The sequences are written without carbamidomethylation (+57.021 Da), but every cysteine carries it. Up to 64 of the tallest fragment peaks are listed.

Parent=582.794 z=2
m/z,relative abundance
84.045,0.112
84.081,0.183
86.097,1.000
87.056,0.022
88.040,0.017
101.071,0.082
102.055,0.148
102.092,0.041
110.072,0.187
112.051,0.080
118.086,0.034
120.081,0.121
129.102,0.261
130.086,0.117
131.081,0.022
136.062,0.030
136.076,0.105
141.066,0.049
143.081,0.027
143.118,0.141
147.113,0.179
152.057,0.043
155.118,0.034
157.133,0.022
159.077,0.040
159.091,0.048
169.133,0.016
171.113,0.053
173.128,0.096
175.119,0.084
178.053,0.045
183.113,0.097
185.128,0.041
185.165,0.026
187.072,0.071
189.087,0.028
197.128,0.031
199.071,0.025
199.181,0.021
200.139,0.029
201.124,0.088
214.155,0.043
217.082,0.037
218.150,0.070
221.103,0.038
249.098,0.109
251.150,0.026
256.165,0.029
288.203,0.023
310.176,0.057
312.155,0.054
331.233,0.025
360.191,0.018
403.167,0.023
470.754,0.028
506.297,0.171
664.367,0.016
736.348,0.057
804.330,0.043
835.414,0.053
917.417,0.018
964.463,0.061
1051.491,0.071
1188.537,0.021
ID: LSEVDDPVYK (99%)
Chemical formula: C52H81N11O19
Explained intensity: 62%
Source protein: Receptor-type tyrosine-protein phosphatase N2 (Ptprn2, P80560)
Residues the ladder does not order: P7-V8
Annotated peaks: imm. E-H2O (84.045) | imm. K-NH3 (84.081) | imm. L/I (86.097) | imm. D (88.040) | imm. E (102.055) | y1-H2O (129.102) | y1-NH3 (130.086) | imm. Y (136.076) | y1 (147.113) | internal PV-CO (169.133) | a2 (173.128) | b2-H2O (183.113) | internal SE-CO (189.087) | internal PV (197.128) | internal SE-H2O (199.071) | b2 (201.124) | internal SE (217.082) | y2 (310.176) | b3-H2O (312.155) | internal PVY (360.191) | y4 (506.297) | y6 (736.348) | y7 (835.414) | y8 (964.463) | y9 (1051.491)

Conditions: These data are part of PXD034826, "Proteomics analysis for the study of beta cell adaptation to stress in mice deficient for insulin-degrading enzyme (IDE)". Taxonomy: Mus musculus. Sample conditions: strain: NOD; material: pancreatic islets. The peptides result from digestion with trypsin. Acquired on timsTOF. Processing: isotope clusters collapsed and converted to charge 1; other peaks left as measured.